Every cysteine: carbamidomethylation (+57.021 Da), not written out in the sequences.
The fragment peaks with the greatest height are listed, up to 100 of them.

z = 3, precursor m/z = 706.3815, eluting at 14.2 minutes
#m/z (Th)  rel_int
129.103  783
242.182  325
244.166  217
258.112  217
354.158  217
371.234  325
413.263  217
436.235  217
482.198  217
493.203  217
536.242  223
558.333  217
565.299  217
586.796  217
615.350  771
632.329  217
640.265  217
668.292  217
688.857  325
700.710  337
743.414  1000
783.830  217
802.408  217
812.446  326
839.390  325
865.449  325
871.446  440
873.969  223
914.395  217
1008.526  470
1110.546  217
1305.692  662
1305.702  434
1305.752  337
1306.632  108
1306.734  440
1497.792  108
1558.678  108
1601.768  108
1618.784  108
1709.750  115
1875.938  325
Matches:
* LKEQNQAPISHQQGQALAR (highly likely)
PTMs: none
Monoisotopic mass: 2116.1137 Da
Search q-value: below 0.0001
Precursor neutral mass: 2116.123 Da
Stretches of unproven order: L1-K2, Q4-A7, P8-S10, Q15-R19
Identified fragments: y5 558.333; y6 615.350; y7 743.414; y8++ 436.235; y9 1008.526; y12 1305.702; y16++ 873.969; y17 1875.938; b2 242.182; b3 371.234; y16-NH3++ 865.449; b16-NH3++ 871.446; precursor-NH3+++ 700.710

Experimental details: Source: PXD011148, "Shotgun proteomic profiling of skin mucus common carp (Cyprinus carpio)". Organism(s): Cyprinus carpio. Proteins were digested with trypsin. Spectra from TripleTOF 5600.